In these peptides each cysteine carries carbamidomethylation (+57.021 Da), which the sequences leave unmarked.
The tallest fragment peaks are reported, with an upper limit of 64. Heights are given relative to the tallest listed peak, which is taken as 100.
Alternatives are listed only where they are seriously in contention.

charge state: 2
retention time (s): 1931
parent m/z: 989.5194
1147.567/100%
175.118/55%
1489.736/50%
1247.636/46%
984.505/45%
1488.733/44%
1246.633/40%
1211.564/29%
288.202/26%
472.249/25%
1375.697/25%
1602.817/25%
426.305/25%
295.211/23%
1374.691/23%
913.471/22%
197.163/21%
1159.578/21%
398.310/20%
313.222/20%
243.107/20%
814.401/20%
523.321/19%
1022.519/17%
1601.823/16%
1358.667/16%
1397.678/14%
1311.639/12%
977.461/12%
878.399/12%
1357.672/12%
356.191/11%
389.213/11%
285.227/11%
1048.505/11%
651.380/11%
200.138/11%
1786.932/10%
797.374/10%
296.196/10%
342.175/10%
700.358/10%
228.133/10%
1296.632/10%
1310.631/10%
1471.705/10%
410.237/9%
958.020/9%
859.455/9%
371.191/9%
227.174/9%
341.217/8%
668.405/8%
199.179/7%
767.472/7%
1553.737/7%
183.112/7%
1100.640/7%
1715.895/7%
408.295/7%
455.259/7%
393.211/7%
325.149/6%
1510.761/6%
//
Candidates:
#1 KALLNQVYAVNVEM[+15.9949]VDR (confidence 99%)
Mods: oxidation on M14
Explained intensity: 75%
Source protein: Glyoxalase/bleomycin resistance protein/dioxygenase (Fjoh_3191, A5FF04)
Protein positions: 242-258
Taxon: Flavobacterium johnsoniae
Precursor neutral mass: 1977.024 Da
Residues the ladder does not order: K1-A2, N5-Q6, N11-M14, V15-D16
What each peak is:
  175.118 y1
  183.112 b2-NH3
  200.138 b2
  285.227 a3
  295.211 b3-H2O
  296.196 b3-NH3
  313.222 b3
  341.217 LLN internal
  342.175 NQV internal
  356.191 LNQ internal
  389.213 y3
  398.310 a4
  408.295 b4-H2O
  426.305 b4
  455.259 LNQV internal
  472.249 y4-CH4SO
  523.321 b5-NH3
  651.380 b6-NH3
  668.405 b6
  700.358 y6-CH4SO
  767.472 b7
  814.401 y7-CH4SO
  878.399 y7
  913.471 y8-CH4SO
  977.461 y8
  984.505 y9-CH4SO
  1048.505 y9
  1100.640 b10
  1147.567 y10-CH4SO
  1211.564 y10
  1246.633 y11-CH4SO
  1247.636 y11-CH4SO M+1
  1310.631 y11
  1311.639 y11 M+1
  1374.691 y12-CH4SO
  1375.697 y12-CH4SO M+1
  1488.733 y13-CH4SO
  1489.736 y13-CH4SO M+1
  1601.823 y14-CH4SO
  1602.817 y14-CH4SO M+1
Another precursor seems to contribute: GIAEVITHHYTQNIDLR, 2+, precursor 990.51. Ions: y2 288.202, b4 371.191, y7 859.455, y8 1022.519, y9 1159.578, y10 1296.632, y11 1397.678, y12 1510.761

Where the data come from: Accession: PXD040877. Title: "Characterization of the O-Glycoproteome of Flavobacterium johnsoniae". This sample is of Flavobacterium johnsoniae UW101 origin. Digested with trypsin. Instrument: Orbitrap Fusion Lumos.